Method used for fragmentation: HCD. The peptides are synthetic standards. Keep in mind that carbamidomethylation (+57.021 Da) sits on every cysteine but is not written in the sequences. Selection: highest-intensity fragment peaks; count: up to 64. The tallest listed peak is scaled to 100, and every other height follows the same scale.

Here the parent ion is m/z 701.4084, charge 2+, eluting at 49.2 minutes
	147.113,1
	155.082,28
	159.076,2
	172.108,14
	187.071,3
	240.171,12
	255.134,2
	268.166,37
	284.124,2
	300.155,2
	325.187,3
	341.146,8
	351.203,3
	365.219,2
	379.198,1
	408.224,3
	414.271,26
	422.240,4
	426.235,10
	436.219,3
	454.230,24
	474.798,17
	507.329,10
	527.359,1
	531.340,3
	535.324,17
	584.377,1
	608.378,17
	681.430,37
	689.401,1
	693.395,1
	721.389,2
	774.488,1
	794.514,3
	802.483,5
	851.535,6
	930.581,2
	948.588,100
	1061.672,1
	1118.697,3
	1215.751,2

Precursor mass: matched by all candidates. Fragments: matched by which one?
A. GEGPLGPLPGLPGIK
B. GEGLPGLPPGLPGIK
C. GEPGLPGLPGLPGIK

Answer: C

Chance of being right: 99%
Marked peaks:
ion	m/z
y_10	948.588
y_7	681.430
internal PGL	268.166
internal PG	155.082
y_4	414.271
b_5	454.230
internal PGLPGL	535.324
y_13++	608.378
y_10++	474.798
a_5	426.235
b_4	341.146
y_9	851.535
internal PGLPG	422.240
y_11++	531.340
b_2	187.071
b_5-H2O	436.219
internal GLPG	325.187
y_8	794.514
y_12	1118.697
b_3	284.124
a_2	159.076
internal PGLP	365.219
b_8	721.389
y_13	1215.751
y_6	584.377
y_11	1061.672
a_8	693.395
y_1	147.113
y_5	527.359